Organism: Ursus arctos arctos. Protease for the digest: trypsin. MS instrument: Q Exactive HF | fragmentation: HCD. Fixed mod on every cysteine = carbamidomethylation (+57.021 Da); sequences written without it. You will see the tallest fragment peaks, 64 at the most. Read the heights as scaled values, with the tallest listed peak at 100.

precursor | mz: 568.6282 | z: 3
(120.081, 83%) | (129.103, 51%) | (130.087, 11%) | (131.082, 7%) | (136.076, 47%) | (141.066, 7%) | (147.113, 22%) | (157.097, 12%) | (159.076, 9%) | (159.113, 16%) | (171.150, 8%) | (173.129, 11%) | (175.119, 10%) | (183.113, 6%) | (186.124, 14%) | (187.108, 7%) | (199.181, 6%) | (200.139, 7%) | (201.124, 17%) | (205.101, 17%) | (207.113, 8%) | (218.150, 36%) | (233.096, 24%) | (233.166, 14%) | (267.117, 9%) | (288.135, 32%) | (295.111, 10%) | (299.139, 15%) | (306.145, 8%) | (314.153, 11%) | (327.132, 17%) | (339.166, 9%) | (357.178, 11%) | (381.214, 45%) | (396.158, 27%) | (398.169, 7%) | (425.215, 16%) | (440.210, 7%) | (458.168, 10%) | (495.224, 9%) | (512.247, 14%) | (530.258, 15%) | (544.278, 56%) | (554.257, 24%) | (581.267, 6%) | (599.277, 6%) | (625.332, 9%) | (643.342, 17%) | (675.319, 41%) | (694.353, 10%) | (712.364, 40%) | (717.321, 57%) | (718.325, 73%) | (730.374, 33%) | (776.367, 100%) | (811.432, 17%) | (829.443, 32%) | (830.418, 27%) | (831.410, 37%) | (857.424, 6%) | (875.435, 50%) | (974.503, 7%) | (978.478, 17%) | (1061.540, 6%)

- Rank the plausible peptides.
  GKGEGTLSVVTMYYAK
P(correct): 0.99
Other possibilities: none in contention

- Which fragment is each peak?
  y1-H2O 129.103
y1-NH3 130.087
internal-GT-CO 131.082
Imm-Y 136.076
internal-GT-H2O 141.066
y1 147.113
internal-GT 159.076
internal-SV-CO 159.113
b2 186.124
internal-SV 187.108
y2-H2O 200.139
y2-NH3 201.124
internal-TM-CO 205.101
y2 218.150
internal-TM 233.096
internal-MY-CO 267.117
internal-MY 295.111
internal-YY-CO 299.139
internal-YY 327.132
b8-NH3^2 357.178
y3 381.214
internal-TMY 396.158
internal-YYA 398.169
b6-H2O 512.247
b6 530.258
y4 544.278
b7-H2O 625.332
b7 643.342
y5 675.319
b8-H2O 712.364
b8 730.374
y6 776.367
b9-H2O 811.432
b9 829.443
y7-H2O 857.424
y7 875.435
y8 974.503
y9 1061.540

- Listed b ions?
  b2, b6, b7, b8 and b9.

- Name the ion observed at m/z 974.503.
  Identity of m/z 974.503: y8 - the last 8 residues (VVTMYYAK), charge 1+.